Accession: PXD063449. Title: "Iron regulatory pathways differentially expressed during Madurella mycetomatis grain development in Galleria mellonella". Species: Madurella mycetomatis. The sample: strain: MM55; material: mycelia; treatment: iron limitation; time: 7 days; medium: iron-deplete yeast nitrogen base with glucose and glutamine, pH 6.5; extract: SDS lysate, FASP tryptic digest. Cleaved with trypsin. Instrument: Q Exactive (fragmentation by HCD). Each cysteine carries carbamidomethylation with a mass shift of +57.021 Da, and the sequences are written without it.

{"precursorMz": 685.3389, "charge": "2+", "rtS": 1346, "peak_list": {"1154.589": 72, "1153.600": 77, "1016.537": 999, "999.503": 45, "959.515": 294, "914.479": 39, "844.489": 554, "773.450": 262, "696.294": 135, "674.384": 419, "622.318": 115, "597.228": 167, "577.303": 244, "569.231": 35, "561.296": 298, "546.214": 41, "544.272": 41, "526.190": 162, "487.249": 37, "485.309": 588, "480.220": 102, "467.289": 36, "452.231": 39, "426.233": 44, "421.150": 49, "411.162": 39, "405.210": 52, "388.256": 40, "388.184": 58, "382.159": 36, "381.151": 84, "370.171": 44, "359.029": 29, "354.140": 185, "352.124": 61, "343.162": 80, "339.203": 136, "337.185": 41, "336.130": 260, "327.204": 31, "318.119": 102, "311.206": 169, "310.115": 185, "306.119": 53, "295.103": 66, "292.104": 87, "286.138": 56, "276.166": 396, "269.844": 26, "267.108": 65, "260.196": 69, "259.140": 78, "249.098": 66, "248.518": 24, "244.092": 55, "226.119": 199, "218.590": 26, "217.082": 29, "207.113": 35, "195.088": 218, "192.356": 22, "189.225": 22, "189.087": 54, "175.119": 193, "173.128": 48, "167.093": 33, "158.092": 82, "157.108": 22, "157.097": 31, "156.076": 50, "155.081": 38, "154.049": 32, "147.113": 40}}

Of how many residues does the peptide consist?
Its length is 13 residues.

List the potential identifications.
SEHGDAVLGVETR, probability 99%

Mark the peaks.
157.097 [GV internal], 157.108 [y(1)-H2O], 158.092 [y(1)-NH3], 167.093 [HG-CO internal], 175.119 [y(1)], 189.087 [a(2)], 195.088 [HG internal], 217.082 [b(2)], 244.092 [GDA internal], 249.098 [EH-H2O internal], 259.140 [y(2)-NH3], 267.108 [EH internal], 276.166 [y(2)], 286.138 [DAV internal], 310.115 [HGD internal], 336.130 [b(3)-H2O], 343.162 [GDAV internal], 354.140 [b(3)], 381.151 [HGDA internal], 388.184 [y(3)-NH3], 405.210 [y(3)], 411.162 [b(4)], 487.249 [y(4)-NH3], 526.190 [b(5)], 544.272 [y(5)-NH3], 561.296 [y(5)], 569.231 [a(6)], 577.303 [y(11) 2+], 597.228 [b(6)], 674.384 [y(6)], 696.294 [b(7)], 773.450 [y(7)], 844.489 [y(8)], 959.515 [y(9)], 999.503 [y(10)-NH3], 1016.537 [y(10)], 1153.600 [y(11)]

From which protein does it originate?
Squalene monooxygenase (MMYC01_203602, A0A175W9A7), residues 194 to 206.

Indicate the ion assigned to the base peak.
m/z 1016.537 = y(10); the last 10 residues (GDAVLGVETR), charge 1+.